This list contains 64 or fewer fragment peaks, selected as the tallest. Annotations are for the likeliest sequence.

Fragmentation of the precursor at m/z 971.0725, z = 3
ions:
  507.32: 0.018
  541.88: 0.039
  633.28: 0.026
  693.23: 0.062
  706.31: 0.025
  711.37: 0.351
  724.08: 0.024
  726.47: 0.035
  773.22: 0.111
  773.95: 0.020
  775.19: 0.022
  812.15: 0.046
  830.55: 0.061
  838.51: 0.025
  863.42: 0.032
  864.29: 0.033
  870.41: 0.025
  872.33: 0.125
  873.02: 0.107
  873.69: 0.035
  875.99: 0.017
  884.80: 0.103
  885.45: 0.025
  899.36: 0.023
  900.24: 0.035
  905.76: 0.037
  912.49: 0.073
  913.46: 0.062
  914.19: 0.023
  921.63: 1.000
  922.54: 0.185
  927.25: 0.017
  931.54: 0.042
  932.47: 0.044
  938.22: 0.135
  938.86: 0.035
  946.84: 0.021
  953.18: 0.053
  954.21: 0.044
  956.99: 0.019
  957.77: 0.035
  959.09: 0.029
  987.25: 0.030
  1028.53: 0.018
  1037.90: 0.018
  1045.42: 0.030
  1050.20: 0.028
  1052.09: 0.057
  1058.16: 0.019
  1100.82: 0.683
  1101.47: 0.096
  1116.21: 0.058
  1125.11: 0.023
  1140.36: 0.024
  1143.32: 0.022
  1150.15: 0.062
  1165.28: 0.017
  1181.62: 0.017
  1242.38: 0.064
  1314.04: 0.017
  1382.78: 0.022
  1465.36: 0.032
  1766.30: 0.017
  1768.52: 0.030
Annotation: y6 (706.31), y11 2+ (633.28), y15 2+ (884.80), y19 2+ (1100.82), b7 (711.37), b11 (1143.32), y19-H3PO4 2+ (1052.09), b7-H2O (693.23), b11-H3PO4 (1045.42), b16-H2O 2+ (863.42), b16 2+ or y8-H2O (872.33), precursor-H3PO4 3+ (938.22)
Matches: {"LGEQGPEPGPT[+79.9663]PPQT[+79.9663]PT[+79.9663]PPST[+79.9663]PPLAK": "possible", "LGEQGPEPGPT[+79.9663]PPQT[+79.9663]PTPPS[+79.9663]T[+79.9663]PPLAK": "unlikely"}
Same sequence; the site is what is uncertain.
Precursor neutral mass: 2910.196 Da

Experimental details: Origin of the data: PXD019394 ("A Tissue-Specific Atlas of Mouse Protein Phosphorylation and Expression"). The origin of the sample is Mus musculus. Tissue protein extracts separated by SDS-PAGE (65 µg), gel slices digested in-gel with trypsin; phosphopeptides enriched by SCX fractionation and IMAC; LC-MS/MS on LTQ-Velos-Orbitrap. Conditions of this sample: run type: fraction series; material: testis; extract: phosphopeptides, SCX-IMAC enrichment; fraction: 4. The digest was prepared with trypsin. Fragmentation was done with CID. Fragment tolerance: 0.5 m/z.